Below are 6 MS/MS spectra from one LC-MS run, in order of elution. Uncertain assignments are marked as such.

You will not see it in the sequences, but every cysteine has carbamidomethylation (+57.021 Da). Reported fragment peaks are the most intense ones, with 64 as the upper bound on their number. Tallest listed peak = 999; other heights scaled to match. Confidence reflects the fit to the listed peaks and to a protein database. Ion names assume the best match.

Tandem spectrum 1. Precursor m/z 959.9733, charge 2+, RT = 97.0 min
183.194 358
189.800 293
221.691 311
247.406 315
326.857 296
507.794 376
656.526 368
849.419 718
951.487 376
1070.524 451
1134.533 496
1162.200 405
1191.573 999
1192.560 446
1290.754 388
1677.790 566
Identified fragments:
1191.573 → y11
849.419 → y7
1677.790 → y15
1134.533 → y10
1070.524 → b10
Sequence: KIEEDLGGLDACTNE[+14.0157]LK
Conf.: 0.35
Also possible: none of these - 0.65
Neutral mass: 1917.932 Da

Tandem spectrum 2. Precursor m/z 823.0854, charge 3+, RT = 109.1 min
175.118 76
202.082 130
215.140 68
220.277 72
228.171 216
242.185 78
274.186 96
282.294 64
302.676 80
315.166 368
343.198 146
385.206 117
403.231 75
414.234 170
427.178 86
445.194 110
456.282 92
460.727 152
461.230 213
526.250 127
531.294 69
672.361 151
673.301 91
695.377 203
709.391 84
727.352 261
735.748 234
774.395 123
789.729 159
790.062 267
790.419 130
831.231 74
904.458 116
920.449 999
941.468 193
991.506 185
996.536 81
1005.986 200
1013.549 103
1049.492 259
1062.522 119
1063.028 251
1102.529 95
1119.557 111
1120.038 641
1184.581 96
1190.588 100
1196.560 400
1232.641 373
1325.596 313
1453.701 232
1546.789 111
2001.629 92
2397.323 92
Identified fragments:
920.449 → y7
1120.038 → y18²⁺
1196.560 → y9
1325.596 → y10
790.062 → y19³⁺ iso1
727.352 → y11²⁺
1049.492 → y8
1063.028 → y17²⁺ iso1
1453.701 → y11
228.171 → b2
461.230 → y7²⁺ iso1
1005.986 → y16²⁺
941.468 → y15²⁺
789.729 → y19³⁺
460.727 → y7²⁺
672.361 → b6
343.198 → b3
1062.522 → y17²⁺
1546.789 → b13
445.194 → internal DIES
1013.549 → b9
274.186 → y2
456.282 → b4
709.391 → b12²⁺
996.536 → b9-NH3
242.185 → internal IK
175.118 → y1
403.231 → y3
531.294 → y4
Sequence: VKDIESVEIKEFEPEYQEVR picked at isotope +1
Conf.: 0.99
PTMs: none
Neutral mass: 2466.234 Da (M+1 peak)
Stretches of unproven order: V7-I9, P14-Y16

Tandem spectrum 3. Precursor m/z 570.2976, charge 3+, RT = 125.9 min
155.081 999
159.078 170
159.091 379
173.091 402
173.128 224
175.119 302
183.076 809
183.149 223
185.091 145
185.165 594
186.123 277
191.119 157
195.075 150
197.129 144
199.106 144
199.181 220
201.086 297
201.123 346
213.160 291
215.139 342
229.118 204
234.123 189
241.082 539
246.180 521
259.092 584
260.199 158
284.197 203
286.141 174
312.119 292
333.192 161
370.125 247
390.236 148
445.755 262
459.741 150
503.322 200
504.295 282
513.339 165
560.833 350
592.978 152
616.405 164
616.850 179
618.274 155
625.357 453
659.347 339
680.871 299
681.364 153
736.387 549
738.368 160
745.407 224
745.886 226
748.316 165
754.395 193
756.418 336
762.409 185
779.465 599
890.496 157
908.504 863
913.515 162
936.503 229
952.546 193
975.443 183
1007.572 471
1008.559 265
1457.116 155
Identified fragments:
908.504 → y7
183.076 → b2-H2O
779.465 → y6
185.165 → internal LV-CO
259.092 → internal EE
241.082 → internal EE-H2O
246.180 → y2
1007.572 → y8
625.357 → y10²⁺
173.091 → a2
560.833 → y9²⁺
201.123 → internal VE-CO
680.871 → y11-H2O²⁺
201.086 → b2
312.119 → b3-H2O
213.160 → internal LV
504.295 → y8²⁺
445.755 → y7-H2O²⁺
745.886 → y12-NH3²⁺
229.118 → internal VE
503.322 → y4
754.395 → y12²⁺
616.850 → y10-NH3²⁺
616.405 → y5
890.496 → y7-H2O
681.364 → y11-NH3²⁺
390.236 → y6²⁺
Sequence: EAEEELVEYLKEVK picked at isotope +1
Conf.: 0.99
PTMs: none
Neutral mass: 1707.871 Da (M+1 peak)
Stretches of unproven order: E1-A2, K11-E12, V13-K14

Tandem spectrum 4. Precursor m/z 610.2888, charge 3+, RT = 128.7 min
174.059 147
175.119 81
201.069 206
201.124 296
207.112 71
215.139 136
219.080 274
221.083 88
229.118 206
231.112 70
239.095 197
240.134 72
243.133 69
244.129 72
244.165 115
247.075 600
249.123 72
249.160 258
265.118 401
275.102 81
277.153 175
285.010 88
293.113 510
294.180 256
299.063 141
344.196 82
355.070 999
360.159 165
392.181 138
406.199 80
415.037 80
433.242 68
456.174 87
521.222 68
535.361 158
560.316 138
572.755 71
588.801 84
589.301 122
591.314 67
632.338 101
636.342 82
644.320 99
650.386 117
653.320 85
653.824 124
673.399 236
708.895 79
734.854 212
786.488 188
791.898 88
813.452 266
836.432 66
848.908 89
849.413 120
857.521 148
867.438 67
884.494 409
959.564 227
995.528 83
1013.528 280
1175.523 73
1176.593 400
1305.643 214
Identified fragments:
247.075 → b2
884.494 → y7
1176.593 → y9
1013.528 → y8
219.080 → a2
813.452 → y6
294.180 → y2
1305.643 → y10
734.854 → y11²⁺
277.153 → y2-NH3
360.159 → b3
535.361 → y4
392.181 → internal DLY
653.824 → y10²⁺ iso1
589.301 → y9²⁺ iso1
849.413 → y13²⁺ iso1
650.386 → y5
644.320 → y10-H2O²⁺
848.908 → y13²⁺
456.174 → internal YEY
653.320 → y10²⁺
588.801 → y9²⁺
995.528 → y8-H2O
406.199 → internal LYE
521.222 → internal DLYE
Sequence: MDLYEYEAYDKIFK picked at isotope +1
Conf.: 0.99
PTMs: none
Neutral mass: 1827.845 Da (M+1 peak)
Stretches of unproven order: K11-I12, F13-K14

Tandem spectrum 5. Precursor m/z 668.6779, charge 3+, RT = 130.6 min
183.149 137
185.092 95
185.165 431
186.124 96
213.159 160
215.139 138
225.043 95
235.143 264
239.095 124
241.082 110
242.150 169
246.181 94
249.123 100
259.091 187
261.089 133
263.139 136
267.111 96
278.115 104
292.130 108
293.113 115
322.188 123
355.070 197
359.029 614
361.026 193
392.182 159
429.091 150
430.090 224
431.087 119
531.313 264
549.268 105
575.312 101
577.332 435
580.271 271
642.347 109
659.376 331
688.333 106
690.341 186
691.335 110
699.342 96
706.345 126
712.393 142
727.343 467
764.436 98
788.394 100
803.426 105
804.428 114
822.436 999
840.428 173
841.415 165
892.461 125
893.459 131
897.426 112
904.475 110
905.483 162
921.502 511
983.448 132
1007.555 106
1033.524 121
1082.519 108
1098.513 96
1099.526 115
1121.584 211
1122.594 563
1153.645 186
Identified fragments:
822.436 → y7
921.502 → y8
659.376 → y6
531.313 → y5
242.150 → b3
905.483 → y8-NH3 iso1
983.448 → b9
706.345 → b7
804.428 → y7-H2O
904.475 → y8-NH3
642.347 → y6-NH3
1082.519 → b10
688.333 → b7-H2O
246.181 → y2
Sequence: AGIYETAYNVVYQGDIVK picked at isotope +1
Conf.: 0.90
PTMs: none
Neutral mass: 2003.012 Da (M+1 peak)
Stretches of unproven order: A1-I3, Y4-A7, Y8-N9, G14-I16, V17-K18

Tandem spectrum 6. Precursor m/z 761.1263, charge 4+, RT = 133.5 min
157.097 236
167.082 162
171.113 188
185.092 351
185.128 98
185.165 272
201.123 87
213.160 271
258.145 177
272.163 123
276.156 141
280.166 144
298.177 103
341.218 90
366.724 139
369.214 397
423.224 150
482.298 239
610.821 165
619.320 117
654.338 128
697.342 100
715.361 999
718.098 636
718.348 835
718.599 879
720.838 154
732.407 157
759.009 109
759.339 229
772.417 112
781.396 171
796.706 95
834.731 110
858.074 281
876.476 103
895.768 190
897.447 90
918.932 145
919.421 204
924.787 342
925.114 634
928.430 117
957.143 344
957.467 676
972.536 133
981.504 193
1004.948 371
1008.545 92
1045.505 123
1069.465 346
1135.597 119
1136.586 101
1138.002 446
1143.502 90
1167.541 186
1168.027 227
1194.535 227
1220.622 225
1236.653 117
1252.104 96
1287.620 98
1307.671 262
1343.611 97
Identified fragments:
715.361 → y11²⁺
718.599 → y24⁴⁺ iso2
718.348 → y24⁴⁺ iso1
718.098 → y24⁴⁺
925.114 → y23³⁺ iso1
1138.002 → y18²⁺
369.214 → internal PSIA
1004.948 → y16²⁺
1069.465 → y17²⁺
957.143 → y24³⁺
924.787 → y23³⁺
858.074 → y21³⁺
482.298 → internal PSIAI
759.339 → y18³⁺ iso1
1194.535 → y19²⁺
895.768 → y22³⁺
171.113 → b2
258.145 → y2-H2O
781.396 → y6
423.224 → y3
918.932 → y14²⁺
280.166 → internal IPS-H2O
276.156 → y2
272.163 → internal SIA
759.009 → y18³⁺
298.177 → internal IPS
796.706 → y19³⁺
1143.502 → y9-NH3
Sequence: GIPSIAIIHEGDYEDIRYTDMNIFEK picked at isotope +2
Conf.: 0.99
PTMs: none
Neutral mass: 3040.476 Da (M+2 peak)
Stretches of unproven order: G1-I2, A6-I7, G11-D12, Y13-D15, I16-D20, M21-I23, E25-K26

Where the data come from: The sample was taken from Aquifex aeolicus. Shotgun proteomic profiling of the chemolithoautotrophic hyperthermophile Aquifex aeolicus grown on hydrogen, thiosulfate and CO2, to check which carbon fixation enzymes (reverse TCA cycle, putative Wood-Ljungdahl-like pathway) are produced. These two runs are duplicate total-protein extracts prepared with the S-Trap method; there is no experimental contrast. Cells lysed, total soluble and membrane proteins solubilised in 5% SDS, trypsin digested on S-Trap micro columns; nano-LC C18 (EASY-spray) on Q Exactive Plus, top-10 data-dependent acquisition, Proteome Discoverer/Sequest search. Experimental condition: strain: VF5; material: cells; medium: SME mineral medium with H2/CO2 and thiosulfate; time: late exponential phase; extract: soluble fraction. Proteolytic enzyme: trypsin. The experiment used HCD for fragmentation.